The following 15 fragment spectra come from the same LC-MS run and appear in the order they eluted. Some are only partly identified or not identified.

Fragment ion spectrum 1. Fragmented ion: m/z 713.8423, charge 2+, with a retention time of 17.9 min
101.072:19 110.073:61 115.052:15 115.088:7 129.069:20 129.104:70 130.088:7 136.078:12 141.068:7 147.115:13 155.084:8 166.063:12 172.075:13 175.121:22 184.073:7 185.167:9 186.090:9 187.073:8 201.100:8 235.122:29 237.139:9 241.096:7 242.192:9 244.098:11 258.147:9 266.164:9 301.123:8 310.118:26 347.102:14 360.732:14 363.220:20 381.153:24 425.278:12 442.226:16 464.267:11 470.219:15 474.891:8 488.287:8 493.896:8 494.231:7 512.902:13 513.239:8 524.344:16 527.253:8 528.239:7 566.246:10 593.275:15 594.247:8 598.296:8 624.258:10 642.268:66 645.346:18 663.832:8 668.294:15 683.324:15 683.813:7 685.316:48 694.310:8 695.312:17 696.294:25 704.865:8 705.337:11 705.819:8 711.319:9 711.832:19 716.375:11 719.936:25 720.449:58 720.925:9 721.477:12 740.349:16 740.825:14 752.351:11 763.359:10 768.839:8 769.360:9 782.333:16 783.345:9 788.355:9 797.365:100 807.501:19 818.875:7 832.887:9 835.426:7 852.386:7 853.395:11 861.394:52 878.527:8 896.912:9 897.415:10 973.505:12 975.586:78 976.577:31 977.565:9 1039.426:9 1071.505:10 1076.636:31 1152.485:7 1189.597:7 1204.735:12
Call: AC[Carbamidomethyl]DLNHAPC[Carbamidomethyl]IQK, 0.75
Assignments:
101.072  imm. Q
110.073  imm. H
129.104  y1-18
130.088  y1-17
147.115  y1
258.147  y2-17
347.102  b3
598.296  y10^2
645.346  y5
716.375  y6
782.333  b7
1039.426  b9
1152.485  b10

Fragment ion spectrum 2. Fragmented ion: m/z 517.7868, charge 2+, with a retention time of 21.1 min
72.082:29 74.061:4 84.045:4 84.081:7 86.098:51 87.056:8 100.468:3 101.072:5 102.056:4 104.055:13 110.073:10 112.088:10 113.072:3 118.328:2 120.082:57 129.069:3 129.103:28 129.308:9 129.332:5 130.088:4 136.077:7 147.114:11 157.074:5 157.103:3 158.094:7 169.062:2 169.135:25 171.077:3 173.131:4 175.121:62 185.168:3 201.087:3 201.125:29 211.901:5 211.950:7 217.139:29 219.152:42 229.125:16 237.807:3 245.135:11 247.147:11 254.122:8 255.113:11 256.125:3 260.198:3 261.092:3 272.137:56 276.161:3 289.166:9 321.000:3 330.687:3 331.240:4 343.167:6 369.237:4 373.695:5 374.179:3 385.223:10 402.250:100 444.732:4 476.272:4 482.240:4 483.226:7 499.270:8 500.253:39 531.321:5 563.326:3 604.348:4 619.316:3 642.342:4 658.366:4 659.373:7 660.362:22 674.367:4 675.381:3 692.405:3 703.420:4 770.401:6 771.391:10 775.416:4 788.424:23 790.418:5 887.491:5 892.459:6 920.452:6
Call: FVEQAEALK, 0.95
Assignments:
72.082  imm. V
84.045  imm. E-18
84.081  imm. K-17
86.098  imm. L/I
101.072  imm. Q
102.056  imm. E
120.082  imm. F
129.103  y1-18
130.088  y1-17
147.114  y1
219.152  a2
247.147  b2
260.198  y2
331.240  y3
531.321  y5
659.373  y6
770.401  y7-18
771.391  y7-17
788.424  y7
887.491  y8

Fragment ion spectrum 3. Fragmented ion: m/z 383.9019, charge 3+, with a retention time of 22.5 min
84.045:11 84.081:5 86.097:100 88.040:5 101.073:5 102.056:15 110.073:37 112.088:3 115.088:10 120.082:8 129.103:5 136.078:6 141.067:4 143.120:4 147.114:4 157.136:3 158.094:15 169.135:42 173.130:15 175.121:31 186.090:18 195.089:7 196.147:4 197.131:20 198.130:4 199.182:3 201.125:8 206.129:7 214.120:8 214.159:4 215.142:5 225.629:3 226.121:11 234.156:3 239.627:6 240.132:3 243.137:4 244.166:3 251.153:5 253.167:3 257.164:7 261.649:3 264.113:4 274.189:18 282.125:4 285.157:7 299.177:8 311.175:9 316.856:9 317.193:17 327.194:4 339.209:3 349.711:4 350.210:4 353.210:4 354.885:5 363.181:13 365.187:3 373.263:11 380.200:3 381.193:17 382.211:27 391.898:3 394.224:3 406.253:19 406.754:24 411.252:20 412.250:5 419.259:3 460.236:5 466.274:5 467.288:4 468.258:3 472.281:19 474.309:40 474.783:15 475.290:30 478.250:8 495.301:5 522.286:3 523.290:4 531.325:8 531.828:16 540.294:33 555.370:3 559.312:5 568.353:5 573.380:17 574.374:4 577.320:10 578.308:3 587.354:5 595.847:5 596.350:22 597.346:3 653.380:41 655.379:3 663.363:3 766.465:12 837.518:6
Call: GHSVPVVTVVR, 0.99
Assignments:
110.073  imm. H
112.088  imm. R-17
158.094  y1-17
175.121  y1
195.089  b2
239.627  b5^2
257.164  y2-17
264.113  b3-18
274.189  y2
282.125  b3
363.181  b4-18
373.263  y3
381.193  b4
460.236  b5-18
474.309  y4
478.250  b5
555.370  y5-18
559.312  b6-18
573.380  y5
577.320  b6

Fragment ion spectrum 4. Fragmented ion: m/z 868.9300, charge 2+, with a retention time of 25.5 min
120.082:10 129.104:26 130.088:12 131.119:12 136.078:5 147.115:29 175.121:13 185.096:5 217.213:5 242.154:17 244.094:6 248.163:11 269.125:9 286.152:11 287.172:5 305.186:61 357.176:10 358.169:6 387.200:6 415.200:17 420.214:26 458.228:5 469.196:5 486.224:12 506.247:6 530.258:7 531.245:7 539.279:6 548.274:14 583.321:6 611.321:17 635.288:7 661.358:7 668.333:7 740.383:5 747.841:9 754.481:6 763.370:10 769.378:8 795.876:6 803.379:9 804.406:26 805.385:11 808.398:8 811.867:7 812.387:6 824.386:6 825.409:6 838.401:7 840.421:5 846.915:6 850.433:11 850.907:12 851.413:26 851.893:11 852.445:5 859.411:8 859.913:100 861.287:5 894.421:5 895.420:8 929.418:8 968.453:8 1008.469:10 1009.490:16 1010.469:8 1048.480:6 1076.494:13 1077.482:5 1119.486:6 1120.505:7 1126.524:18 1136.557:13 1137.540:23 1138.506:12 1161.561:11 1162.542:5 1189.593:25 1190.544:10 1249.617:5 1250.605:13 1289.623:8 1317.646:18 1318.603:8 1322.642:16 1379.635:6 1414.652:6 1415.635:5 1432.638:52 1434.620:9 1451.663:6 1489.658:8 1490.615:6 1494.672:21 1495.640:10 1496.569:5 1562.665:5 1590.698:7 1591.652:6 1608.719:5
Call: EREPVGTC[Carbamidomethyl]FLQDGTK, 0.99
Assignments:
120.082  imm. F
129.104  y1-18
130.088  y1-17
147.115  y1
242.154  internal LQ
244.094  internal QD
248.163  y2
269.125  b2-17
286.152  b2
287.172  y3-18
305.186  y3
387.200  a3
415.200  b3
420.214  y4
530.258  y5-18
531.245  y5-17
548.274  y5
611.321  b5
661.358  y6
668.333  b6
769.378  b7
795.876  b14^2
804.406  y14^2
859.913  precursor-18^2
929.418  b8
968.453  y8
1076.494  b9
1126.524  y10
1189.593  b10
1317.646  b11
1322.642  y12
1414.652  b12-18
1415.635  b12-17
1432.638  b12
1451.663  y13
1489.658  b13
1590.698  b14

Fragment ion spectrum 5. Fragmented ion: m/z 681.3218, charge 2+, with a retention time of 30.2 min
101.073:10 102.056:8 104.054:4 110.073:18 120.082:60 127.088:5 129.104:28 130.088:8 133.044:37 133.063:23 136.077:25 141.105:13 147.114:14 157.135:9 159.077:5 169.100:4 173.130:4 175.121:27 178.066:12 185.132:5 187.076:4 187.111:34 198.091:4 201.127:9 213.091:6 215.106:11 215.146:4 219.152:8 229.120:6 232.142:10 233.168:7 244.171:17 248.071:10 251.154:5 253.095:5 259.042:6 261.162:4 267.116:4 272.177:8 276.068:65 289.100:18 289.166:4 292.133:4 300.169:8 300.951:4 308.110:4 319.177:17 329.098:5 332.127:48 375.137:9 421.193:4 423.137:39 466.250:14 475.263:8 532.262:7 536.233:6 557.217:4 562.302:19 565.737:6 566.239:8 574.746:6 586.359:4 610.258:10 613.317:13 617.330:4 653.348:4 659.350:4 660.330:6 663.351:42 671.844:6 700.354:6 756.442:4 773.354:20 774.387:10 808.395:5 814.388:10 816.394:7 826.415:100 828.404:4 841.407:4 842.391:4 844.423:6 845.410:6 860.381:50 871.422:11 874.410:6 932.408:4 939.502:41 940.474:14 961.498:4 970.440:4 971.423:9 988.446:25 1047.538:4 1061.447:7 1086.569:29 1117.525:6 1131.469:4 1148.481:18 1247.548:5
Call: DC[Carbamidomethyl]FIYTSSVNR, 0.99
Assignments:
120.082  imm. F
133.044  imm. C(cam)
136.077  imm. Y
175.121  y1
248.071  a2
276.068  b2
289.166  y2
421.193  internal C[Carbamidomethyl]FI
423.137  b3
475.263  y4
562.302  y5
663.351  y6
826.415  y7
939.502  y8
1086.569  y9

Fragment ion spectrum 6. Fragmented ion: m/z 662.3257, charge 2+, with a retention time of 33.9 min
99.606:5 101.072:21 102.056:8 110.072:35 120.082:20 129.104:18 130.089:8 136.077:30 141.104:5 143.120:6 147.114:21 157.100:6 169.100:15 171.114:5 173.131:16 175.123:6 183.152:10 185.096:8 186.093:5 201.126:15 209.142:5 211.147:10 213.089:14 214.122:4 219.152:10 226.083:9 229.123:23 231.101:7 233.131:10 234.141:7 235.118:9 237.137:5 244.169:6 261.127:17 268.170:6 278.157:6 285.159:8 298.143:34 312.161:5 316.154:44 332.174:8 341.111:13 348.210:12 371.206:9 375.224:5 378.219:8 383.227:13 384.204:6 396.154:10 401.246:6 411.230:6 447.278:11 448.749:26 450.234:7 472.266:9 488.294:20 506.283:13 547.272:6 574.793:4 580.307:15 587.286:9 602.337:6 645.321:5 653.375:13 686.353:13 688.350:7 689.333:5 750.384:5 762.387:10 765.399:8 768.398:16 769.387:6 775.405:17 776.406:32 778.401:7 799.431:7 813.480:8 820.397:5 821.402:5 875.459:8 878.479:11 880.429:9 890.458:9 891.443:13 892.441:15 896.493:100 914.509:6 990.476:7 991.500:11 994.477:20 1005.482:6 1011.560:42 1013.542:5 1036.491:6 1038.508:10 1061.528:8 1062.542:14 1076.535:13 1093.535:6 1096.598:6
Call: ETVNDYNPLMK, 0.99
Assignments:
102.056  a1
129.104  y1-18
130.089  y1-17
136.077  imm. Y
147.114  y1
213.089  b2-18
231.101  b2
261.127  y2-17
278.157  y2
312.161  b3-18
488.294  y4
547.272  y9^2
602.337  y5
765.399  y6
880.429  y7
994.477  y8
1076.535  y9-17
1093.535  y9

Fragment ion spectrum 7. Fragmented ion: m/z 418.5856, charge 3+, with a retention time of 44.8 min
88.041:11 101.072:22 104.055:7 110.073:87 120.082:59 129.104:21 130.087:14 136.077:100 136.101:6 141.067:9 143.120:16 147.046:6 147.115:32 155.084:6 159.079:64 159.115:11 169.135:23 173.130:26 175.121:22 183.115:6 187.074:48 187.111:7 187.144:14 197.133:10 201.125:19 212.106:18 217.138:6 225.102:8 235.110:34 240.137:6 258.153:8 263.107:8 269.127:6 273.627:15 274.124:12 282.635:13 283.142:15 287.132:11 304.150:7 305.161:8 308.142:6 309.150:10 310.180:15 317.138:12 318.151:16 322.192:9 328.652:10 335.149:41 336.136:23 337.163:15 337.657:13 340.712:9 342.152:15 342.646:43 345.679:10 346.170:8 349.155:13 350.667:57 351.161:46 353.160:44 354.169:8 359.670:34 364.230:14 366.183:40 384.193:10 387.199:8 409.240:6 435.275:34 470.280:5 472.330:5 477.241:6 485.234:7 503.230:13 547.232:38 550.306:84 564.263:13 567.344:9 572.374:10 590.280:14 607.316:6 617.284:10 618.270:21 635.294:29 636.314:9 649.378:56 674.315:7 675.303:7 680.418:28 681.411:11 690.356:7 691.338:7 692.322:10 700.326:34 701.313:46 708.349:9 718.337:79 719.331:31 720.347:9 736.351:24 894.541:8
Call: YPVTIPLHVSK, 0.50
Assignments:
110.073  imm. H
129.104  y1-18
130.087  y1-17
136.077  imm. Y
147.115  y1
340.712  y6^2
364.230  y10^3
470.280  y4
680.418  y6

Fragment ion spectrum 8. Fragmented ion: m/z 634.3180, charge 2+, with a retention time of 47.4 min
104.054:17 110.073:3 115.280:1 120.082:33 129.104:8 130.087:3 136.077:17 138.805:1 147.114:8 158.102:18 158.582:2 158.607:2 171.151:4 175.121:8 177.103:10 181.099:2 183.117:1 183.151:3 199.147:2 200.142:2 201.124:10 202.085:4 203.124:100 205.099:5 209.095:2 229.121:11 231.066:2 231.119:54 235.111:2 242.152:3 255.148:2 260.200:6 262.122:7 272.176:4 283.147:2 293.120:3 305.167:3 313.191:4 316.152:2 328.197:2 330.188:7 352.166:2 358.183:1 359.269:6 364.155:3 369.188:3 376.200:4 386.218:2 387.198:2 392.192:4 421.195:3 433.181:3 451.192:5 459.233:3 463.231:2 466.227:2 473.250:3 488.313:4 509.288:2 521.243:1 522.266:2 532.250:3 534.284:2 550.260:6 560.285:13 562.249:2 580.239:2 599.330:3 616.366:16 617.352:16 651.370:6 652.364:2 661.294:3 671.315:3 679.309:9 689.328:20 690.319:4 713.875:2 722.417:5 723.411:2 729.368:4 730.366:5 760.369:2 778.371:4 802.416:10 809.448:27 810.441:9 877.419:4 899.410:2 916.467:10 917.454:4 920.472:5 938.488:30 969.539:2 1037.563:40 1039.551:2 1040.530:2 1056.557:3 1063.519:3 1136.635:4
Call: GFFNLESSNPR, 0.99
Assignments:
120.082  imm. F
175.121  y1
177.103  a2
205.099  b2
255.148  y2-17
272.176  y2
352.166  b3
369.188  y3-17
386.218  y3
473.250  y4
560.285  y5
671.315  y6-18
689.328  y6
690.319  b6-18
802.416  y7
916.467  y8
1063.519  y9

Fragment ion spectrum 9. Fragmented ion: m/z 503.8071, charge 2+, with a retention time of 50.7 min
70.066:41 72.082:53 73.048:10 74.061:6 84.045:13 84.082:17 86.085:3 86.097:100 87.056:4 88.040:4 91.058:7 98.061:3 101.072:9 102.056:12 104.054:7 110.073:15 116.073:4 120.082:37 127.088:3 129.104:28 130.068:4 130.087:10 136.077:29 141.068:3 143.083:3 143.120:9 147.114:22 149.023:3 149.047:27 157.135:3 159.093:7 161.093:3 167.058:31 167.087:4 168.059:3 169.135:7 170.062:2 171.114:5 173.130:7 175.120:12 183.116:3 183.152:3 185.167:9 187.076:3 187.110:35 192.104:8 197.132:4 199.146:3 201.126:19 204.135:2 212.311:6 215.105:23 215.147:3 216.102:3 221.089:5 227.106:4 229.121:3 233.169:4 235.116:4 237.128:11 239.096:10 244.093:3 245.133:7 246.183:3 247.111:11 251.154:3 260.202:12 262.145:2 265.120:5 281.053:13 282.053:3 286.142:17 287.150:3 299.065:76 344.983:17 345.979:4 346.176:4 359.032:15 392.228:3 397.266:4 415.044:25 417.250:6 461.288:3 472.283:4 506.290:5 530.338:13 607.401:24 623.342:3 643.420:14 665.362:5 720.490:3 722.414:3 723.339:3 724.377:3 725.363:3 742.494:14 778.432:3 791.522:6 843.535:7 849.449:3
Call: YTVILIER, 0.90
Assignments:
72.082  imm. V
74.061  imm. T
84.045  imm. E-18
86.097  imm. L/I
102.056  imm. E
136.077  imm. Y
175.120  y1
237.128  a2
247.111  b2-18
265.120  b2
346.176  b3-18
417.250  y3
530.338  y4
643.420  y5
742.494  y6
843.535  y7

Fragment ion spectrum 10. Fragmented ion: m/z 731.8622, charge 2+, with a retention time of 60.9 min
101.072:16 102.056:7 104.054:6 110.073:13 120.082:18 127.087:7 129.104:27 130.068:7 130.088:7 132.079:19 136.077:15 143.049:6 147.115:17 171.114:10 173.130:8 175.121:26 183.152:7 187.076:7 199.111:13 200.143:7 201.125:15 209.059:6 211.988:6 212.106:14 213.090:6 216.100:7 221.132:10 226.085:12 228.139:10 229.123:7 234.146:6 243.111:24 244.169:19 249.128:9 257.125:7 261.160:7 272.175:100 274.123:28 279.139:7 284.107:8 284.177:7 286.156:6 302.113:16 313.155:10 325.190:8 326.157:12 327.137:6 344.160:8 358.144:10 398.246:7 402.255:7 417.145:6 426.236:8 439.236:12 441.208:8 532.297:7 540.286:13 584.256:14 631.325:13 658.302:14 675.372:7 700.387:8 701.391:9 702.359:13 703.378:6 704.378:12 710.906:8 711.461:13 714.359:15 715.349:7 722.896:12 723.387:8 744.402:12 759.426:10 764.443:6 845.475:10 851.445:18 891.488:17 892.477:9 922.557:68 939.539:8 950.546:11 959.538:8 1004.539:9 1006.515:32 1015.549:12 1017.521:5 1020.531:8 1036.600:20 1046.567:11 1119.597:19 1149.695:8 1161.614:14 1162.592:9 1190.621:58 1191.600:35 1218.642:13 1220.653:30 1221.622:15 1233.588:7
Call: DWDSSINLTFHK, 0.90
Assignments:
110.073  imm. H
120.082  imm. F
129.104  y1-18
130.088  y1-17
147.115  y1
274.123  a2
284.107  b2-18
284.177  y2
302.113  b2
417.145  b3
532.297  y4
759.426  y6
959.538  y8
1046.567  y9
1161.614  y10

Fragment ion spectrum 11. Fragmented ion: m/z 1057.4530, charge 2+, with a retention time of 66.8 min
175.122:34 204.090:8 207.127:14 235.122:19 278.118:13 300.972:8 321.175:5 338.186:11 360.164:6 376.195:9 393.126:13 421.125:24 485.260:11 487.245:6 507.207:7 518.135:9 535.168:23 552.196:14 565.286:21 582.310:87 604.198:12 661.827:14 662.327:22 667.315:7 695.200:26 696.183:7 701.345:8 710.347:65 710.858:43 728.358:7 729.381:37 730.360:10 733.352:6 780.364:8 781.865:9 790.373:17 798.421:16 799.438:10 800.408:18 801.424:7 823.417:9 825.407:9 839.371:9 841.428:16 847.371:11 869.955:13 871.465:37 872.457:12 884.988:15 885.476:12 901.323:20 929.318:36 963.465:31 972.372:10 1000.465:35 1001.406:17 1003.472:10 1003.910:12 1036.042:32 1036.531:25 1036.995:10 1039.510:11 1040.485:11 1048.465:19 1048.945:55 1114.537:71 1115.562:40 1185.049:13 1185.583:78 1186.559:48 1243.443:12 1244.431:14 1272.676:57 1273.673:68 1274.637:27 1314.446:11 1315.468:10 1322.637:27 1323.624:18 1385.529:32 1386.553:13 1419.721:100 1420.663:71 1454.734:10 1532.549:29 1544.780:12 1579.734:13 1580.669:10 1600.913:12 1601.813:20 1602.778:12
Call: C[Carbamidomethyl]N[Ammonia-loss]YNC[Carbamidomethyl]PHANEAAFPFYR, 0.60 / C[Carbamidomethyl]NYN[Ammonia-loss]C[Carbamidomethyl]PHANEAAFPFYR, 0.10
These differ only in where the modification sits.
Assignments for the leading candidate:
175.122  y1
338.186  y2
393.126  a3
421.125  b3
485.260  y3
518.135  b4-17
535.168  b4
565.286  y4-17
582.310  y4
661.827  y11^2
662.327  y11^2 13C
695.200  b5
701.345  y12-18^2
710.347  y12^2
729.381  y5
781.865  y13-17^2
790.373  y13^2
800.408  y6
847.371  y14^2
871.465  y7
901.323  a7
929.318  b7
1048.945  precursor-17^2
1114.537  y9
1185.583  y10
1243.443  b10
1314.446  b11
1322.637  y11
1385.529  b12
1419.721  y12
1532.549  b13
1579.734  y13

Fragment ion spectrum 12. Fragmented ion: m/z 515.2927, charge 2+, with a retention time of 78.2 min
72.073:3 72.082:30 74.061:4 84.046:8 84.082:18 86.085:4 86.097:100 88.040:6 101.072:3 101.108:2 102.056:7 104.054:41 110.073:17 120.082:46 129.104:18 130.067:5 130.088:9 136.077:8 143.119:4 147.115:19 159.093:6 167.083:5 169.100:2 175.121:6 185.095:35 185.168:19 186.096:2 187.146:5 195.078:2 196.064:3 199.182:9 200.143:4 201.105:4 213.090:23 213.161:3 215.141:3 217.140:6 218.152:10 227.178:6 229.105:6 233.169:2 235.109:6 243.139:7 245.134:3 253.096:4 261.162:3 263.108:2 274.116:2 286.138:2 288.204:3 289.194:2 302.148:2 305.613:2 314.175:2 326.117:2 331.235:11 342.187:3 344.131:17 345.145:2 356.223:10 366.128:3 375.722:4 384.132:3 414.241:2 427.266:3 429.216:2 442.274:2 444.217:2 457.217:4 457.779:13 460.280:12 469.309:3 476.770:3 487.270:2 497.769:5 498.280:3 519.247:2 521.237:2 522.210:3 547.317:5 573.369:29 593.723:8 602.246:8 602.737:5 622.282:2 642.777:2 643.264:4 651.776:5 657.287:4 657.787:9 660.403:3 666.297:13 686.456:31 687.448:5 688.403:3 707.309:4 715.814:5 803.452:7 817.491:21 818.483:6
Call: DPMLLELAK, 0.99
Assignments:
84.046  imm. E-18
84.082  imm. K-17
86.097  imm. L/I
88.040  a1
101.108  imm. K
102.056  imm. E
104.054  imm. M
129.104  y1-18
130.088  y1-17
147.115  y1
185.095  a2
186.096  a2 13C
195.078  b2-18
199.182  internal LL-28
200.143  y2-18
213.090  b2
215.141  internal LE-28
217.140  internal ML-28
218.152  y2
227.178  internal LL
229.105  internal PM
243.139  internal LE
245.134  internal ML
314.175  internal ELA
326.117  b3-18
331.235  y3
342.187  internal PML
344.131  b3
356.223  internal LLE
442.274  y4-18
457.217  b4
457.779  y8^2
460.280  y4
469.309  internal LLEL
573.369  y5
686.456  y6
817.491  y7

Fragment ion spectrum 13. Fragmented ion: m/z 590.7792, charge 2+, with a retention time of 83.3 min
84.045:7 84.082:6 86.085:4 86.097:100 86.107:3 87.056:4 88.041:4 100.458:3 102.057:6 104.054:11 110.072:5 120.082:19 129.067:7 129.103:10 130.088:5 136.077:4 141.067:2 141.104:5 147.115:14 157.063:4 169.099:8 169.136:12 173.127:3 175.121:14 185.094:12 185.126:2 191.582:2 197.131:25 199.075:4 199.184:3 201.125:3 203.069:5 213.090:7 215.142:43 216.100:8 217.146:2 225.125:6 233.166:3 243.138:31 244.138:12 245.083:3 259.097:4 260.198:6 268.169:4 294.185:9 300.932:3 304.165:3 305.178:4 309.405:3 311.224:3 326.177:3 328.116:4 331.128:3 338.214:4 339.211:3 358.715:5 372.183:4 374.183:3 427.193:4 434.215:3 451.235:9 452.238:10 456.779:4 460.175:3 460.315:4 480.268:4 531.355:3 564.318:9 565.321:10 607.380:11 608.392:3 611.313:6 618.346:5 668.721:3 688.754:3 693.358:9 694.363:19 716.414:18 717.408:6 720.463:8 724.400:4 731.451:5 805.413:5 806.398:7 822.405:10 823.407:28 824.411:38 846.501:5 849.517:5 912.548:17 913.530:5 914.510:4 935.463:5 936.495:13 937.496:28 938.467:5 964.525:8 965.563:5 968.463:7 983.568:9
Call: DPDEIMWFK, 0.80
Assignments:
84.045  imm. E-18
84.082  imm. K-17
86.097  imm. L/I
88.041  a1
102.057  imm. E
104.054  imm. M
120.082  imm. F
129.103  y1-18
130.088  y1-17
147.115  y1
185.094  a2
213.090  b2
294.185  y2
328.116  b3
480.268  y3
611.313  y4
724.400  y5
968.463  y7

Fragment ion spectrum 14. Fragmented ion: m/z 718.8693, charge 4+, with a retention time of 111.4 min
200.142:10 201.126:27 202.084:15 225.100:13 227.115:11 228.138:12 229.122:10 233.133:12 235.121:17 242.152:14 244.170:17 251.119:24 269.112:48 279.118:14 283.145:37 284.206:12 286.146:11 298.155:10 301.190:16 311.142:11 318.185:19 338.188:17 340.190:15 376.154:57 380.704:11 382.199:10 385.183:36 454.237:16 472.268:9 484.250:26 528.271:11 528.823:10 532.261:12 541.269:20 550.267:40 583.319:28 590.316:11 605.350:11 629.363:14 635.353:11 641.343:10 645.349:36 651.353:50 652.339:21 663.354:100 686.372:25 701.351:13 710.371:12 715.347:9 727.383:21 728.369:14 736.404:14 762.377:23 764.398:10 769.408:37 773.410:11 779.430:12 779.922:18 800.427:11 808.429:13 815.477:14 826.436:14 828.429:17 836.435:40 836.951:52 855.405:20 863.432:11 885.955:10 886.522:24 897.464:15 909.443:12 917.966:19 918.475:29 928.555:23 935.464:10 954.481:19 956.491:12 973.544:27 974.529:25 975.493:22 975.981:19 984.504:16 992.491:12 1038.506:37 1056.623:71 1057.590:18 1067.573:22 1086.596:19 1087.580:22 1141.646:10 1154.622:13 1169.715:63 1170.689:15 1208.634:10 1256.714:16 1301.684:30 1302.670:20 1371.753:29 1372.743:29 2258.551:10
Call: HSLPDLPYDYGALEPHINAQIMQLH, 0.99
Assignments:
225.100  b2
242.152  internal GAL
338.188  b3
340.190  internal LEP
376.154  internal PYD
380.704  b7^2
528.271  y4
532.261  b5-18
550.267  b5
635.353  a6
641.343  y5
645.349  b6-18
651.353  y11^2
663.354  b6
769.408  y6
836.435  y15^2
909.443  y16-17^2
917.966  y16^2
918.475  y16^2 13C
954.481  y8
975.493  y17^2
1038.506  b9
1067.573  y9
1301.684  y11

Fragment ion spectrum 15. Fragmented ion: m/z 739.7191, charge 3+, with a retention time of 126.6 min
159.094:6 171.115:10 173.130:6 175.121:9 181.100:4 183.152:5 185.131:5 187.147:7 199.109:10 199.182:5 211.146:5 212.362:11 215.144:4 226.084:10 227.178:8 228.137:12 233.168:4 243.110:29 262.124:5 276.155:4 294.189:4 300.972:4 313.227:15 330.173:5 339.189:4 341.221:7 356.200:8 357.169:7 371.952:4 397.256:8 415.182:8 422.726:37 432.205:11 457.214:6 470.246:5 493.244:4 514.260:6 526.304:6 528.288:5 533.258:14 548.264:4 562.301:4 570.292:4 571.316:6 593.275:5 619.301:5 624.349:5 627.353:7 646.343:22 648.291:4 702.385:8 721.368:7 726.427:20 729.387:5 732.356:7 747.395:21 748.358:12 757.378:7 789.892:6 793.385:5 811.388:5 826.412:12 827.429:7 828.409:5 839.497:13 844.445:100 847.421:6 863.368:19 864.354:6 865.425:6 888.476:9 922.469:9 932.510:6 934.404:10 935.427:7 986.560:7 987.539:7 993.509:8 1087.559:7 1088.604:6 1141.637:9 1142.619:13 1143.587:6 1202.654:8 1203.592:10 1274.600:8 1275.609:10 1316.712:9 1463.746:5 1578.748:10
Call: LGGIPWTYAEDAVPTLTPC[Carbamidomethyl]R, 0.99
Assignments:
159.094  imm. W
171.115  b2
175.121  y1
228.137  b3
313.227  a4
341.221  b4
415.182  y3-17
422.726  y7^2
432.205  y3
533.258  y4
624.349  b6
646.343  y5
729.387  y6-18
747.395  y6
827.429  y7-17
844.445  y7
888.476  b8
1203.592  b11
1274.600  b12
1275.609  b12 13C

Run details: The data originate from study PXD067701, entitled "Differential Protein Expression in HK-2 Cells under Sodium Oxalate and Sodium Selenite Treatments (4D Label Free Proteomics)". Sample origin: Homo sapiens. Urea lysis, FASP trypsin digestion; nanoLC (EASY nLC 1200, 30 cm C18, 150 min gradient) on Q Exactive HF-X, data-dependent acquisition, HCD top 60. Conditions of this sample: strain: HK-2; material: cells. For digestion, trypsin was used. The fragments were produced by HCD.